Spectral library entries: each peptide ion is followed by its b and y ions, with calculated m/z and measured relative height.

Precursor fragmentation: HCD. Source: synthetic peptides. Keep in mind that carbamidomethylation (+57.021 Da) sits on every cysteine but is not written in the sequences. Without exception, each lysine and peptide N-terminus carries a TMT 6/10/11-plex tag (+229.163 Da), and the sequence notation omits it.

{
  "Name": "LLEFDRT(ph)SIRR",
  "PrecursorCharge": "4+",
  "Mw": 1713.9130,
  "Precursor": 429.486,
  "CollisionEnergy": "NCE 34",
  "MZ": [166.114,175.119,222.656,266.172,331.220,343.254,456.338,502.292,585.381,732.449,847.476],
  "i": [2,54,2,10,2,100,70,4,49,2,12],
  "label": ["y(2)^2","y(1)","y(3)^2","y(4)^2","y(2)","b(1)","b(2)","b(6)^2","b(3)","b(4)","b(5)"]
}

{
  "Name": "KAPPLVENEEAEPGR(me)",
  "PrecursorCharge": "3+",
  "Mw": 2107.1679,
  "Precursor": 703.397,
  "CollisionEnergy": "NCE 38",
  "MZ": [172.108,189.135,246.156,294.218,329.736,343.209,378.263,426.789,472.251,483.331,532.865,543.289,587.428,597.387,654.408,658.465,672.331,677.336,718.929,725.862,755.518,783.451,801.374,818.969,883.490,915.417,965.655,1044.459,1064.723,1143.528,1193.766,1256.612,1307.809,1353.664,1450.717,1521.754],
  "i": [17,22,2,18,62,79,49,8,8,100,45,26,26,36,18,28,20,1,16,10,2,10,11,5,4,18,9,22,5,12,2,4,2,8,9,2],
  "label": ["y(3)^2","y(1)","y(2)","b(1)^2","b(2)^2","y(3)","b(3)^2","b(4)^2","y(4)","b(5)^2","b(6)^2","y(5)","b(1)","b(7)^2","b(8)^2","b(2)","y(6)","y(12)^2","b(9)^2","y(13)^2","b(3)","b(10)^2","y(7)","b(11)^2","b(12)^2","y(8)","b(5)","y(9)","b(6)","y(10)","b(7)","y(11)","b(8)","y(12)","y(13)","y(14)"]
}

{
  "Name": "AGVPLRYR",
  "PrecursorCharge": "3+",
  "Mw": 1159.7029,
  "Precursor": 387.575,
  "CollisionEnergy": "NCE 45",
  "MZ": [175.119,301.207,338.182,352.714,358.229,430.759,457.297,704.420],
  "i": [42,53,16,7,100,1,27,5],
  "label": ["y(1)","b(1)","y(2)","y(5)^2","b(2)","y(7)^2","b(3)","y(5)"]
}

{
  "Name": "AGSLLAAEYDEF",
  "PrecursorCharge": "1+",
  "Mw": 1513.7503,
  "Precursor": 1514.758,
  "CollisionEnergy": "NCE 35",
  "MZ": [301.207,358.229,445.261,558.345,671.429,742.466,813.503,942.546,1105.609,1220.636,1349.679],
  "i": [19,20,87,100,85,61,27,15,2,5,2],
  "label": ["b(1)","b(2)","b(3)","b(4)","b(5)","b(6)","b(7)","b(8)","b(9)","b(10)","b(11)"]
}

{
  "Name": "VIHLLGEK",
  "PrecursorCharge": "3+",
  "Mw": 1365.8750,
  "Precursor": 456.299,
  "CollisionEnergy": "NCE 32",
  "MZ": [290.194,329.239,338.216,346.736,376.276,403.279,431.789,442.323,496.311,505.318,562.340,579.382,675.424,692.466,788.508],
  "i": [100,10,2,27,16,4,3,54,1,12,95,73,58,7,8],
  "label": ["b(3)^2","b(1)","y(4)^2","b(4)^2","y(1)","b(5)^2","b(6)^2","b(2)","b(7)^2","y(2)","y(3)","b(3)","y(4)","b(4)","y(5)"]
}

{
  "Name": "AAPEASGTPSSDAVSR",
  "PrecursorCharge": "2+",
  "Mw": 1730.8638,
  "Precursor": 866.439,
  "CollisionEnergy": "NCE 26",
  "MZ": [175.119,262.151,301.207,361.219,372.244,432.257,469.297,598.340,634.315,669.377,680.821,716.339,721.348,756.409,813.430,818.400,914.478,919.448,976.469,1063.501,1098.563,1134.539,1300.622,1360.634,1371.659,1431.671,1470.727,1557.759],
  "i": [9,4,28,2,100,67,2,20,2,12,9,10,2,9,5,22,28,4,9,12,3,22,44,76,3,20,5,4],
  "label": ["y(1)","y(2)","b(1)","y(3)","b(2)","y(4)","b(3)","b(4)","y(6)","b(5)","y(14)^2","y(15)^2","y(7)","b(6)","b(7)","y(8)","b(8)","y(9)","y(10)","y(11)","b(10)","y(12)","b(12)","y(14)","b(13)","y(15)","b(14)","b(15)"]
}

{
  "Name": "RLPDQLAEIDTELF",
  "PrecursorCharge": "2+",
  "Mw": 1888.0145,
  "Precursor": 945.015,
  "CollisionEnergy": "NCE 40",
  "MZ": [166.086,279.170,386.271,499.355,512.311,576.832,633.374,690.888,711.435,741.412,805.933,839.494,952.578,1023.615,1152.657,1380.768],
  "i": [18,14,26,8,54,100,19,83,63,9,5,15,9,11,26,15],
  "label": ["y(1)","y(2)","b(1)","b(2)","b(7)^2","b(8)^2","b(9)^2","b(10)^2","b(4)","b(11)^2","b(12)^2","b(5)","b(6)","b(7)","b(8)","b(10)"]
}

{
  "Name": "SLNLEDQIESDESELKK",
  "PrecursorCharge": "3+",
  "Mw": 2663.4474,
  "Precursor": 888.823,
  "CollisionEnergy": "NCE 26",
  "MZ": [376.276,423.812,531.850,596.371,697.401,761.922,786.456,882.493,901.483,940.007,1145.097,1473.727],
  "i": [33,33,33,100,33,17,17,83,33,17,17,17],
  "label": ["y(1)","y(3)^2","y(5)^2","y(6)^2","y(8)^2","y(9)^2","b(5)","y(11)^2","b(6)","y(12)^2","b(16)^2","b(11)"]
}

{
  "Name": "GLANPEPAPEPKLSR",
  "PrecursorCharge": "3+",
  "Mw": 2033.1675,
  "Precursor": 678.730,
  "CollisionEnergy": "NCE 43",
  "MZ": [175.119,262.151,287.192,375.235,400.276,415.276,471.313,528.324,563.843,585.356,612.369,682.409,725.417,811.451,829.546,1055.641,1126.678,1223.731],
  "i": [11,3,18,3,34,18,41,16,3,100,9,3,1,8,12,9,2,9],
  "label": ["y(1)","y(2)","b(1)","y(3)","b(2)","y(5)^2","b(3)","y(7)^2","y(8)^2","b(4)","y(9)^2","b(5)","y(11)^2","b(6)","y(5)","y(7)","y(8)","y(9)"]
}

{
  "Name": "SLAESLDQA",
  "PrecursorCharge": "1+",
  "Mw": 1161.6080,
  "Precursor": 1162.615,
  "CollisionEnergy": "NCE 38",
  "MZ": [218.114,317.202,333.140,430.286,501.323,630.366,717.398,830.482,945.509,1073.568],
  "i": [2,100,1,94,85,96,58,9,42,4],
  "label": ["y(2)","b(1)","y(3)","b(2)","b(3)","b(4)","b(5)","b(6)","b(7)","b(8)"]
}

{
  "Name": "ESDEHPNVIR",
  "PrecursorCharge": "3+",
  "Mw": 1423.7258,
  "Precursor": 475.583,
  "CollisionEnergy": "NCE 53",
  "MZ": [175.119,288.203,359.213,387.271,446.245,501.314,561.272,598.367,690.314],
  "i": [55,12,31,7,21,17,100,19,10],
  "label": ["y(1)","y(2)","b(1)","y(3)","b(2)","y(4)","b(3)","y(5)","b(4)"]
}

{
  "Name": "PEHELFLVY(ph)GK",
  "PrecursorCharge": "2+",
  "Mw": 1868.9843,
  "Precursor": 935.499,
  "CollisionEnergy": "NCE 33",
  "MZ": [376.276,433.297,456.266,593.324,676.327,707.870,722.367,775.395,835.451,888.479,982.520,1035.548,1095.604,1148.632,1194.672,1277.674,1414.733,1494.723],
  "i": [100,43,74,39,66,8,71,40,60,53,46,46,36,32,42,10,28,12],
  "label": ["y(1)","y(2)","b(2)","b(3)","y(3)","y(9)^2","b(4)","y(4)","b(5)","y(5)","b(6)","y(6)","b(7)","y(7)","b(8)","y(8)","y(9)","b(10)"]
}

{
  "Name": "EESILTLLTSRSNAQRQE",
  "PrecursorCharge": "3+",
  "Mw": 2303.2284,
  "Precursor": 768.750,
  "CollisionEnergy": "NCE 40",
  "MZ": [148.060,359.213,432.220,488.255,538.266,560.279,575.287,631.316,645.331,688.371,701.873,736.930,745.359,780.446,801.456,808.939,832.391,837.467,902.503,908.997,937.015,973.519,1015.587],
  "i": [7,30,10,28,9,7,67,11,4,100,5,7,18,5,59,9,29,12,51,13,16,18,12],
  "label": ["y(1)","b(1)","y(3)","b(2)","y(9)^2","y(4)","b(3)","y(5)","y(11)^2","b(4)","y(12)^2","b(11)^2","y(6)","b(12)^2","b(5)","y(14)^2","y(7)","b(13)^2","b(6)","y(16)^2","b(15)^2","y(17)^2","b(7)"]
}